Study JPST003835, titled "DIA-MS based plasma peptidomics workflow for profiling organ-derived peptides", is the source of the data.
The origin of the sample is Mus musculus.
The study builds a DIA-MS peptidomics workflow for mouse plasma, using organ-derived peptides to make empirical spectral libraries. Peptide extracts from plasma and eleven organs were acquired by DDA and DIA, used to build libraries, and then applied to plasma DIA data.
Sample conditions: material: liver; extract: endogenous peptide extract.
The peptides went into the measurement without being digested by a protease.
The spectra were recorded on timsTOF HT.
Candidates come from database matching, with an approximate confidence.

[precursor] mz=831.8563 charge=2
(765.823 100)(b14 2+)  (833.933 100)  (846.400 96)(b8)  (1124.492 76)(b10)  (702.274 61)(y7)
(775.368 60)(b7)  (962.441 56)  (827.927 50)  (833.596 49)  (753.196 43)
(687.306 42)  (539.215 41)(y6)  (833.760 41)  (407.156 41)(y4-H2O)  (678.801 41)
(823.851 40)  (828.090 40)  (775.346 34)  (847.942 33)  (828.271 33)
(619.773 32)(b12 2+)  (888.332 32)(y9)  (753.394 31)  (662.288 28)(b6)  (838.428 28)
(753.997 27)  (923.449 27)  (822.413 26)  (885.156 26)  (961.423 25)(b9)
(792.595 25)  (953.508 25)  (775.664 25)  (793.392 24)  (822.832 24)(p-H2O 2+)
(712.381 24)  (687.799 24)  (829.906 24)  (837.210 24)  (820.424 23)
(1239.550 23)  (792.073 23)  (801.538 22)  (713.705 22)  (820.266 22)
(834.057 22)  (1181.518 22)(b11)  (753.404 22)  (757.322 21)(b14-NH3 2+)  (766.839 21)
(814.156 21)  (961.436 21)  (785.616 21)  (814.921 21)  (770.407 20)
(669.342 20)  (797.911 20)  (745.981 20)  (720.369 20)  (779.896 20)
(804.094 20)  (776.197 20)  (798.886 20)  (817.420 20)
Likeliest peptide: ATMKDDLADYGGYEGG - 99%
Calculated monoisotopic mass: 1661.6879 Da
Precursor error: +6.1 ppm
Intensity explained: 31%
Bond coverage: 8 of 15
Precursor neutral mass: 1661.698 Da
Residues whose order the peaks leave open: A1-D6, Y13-E14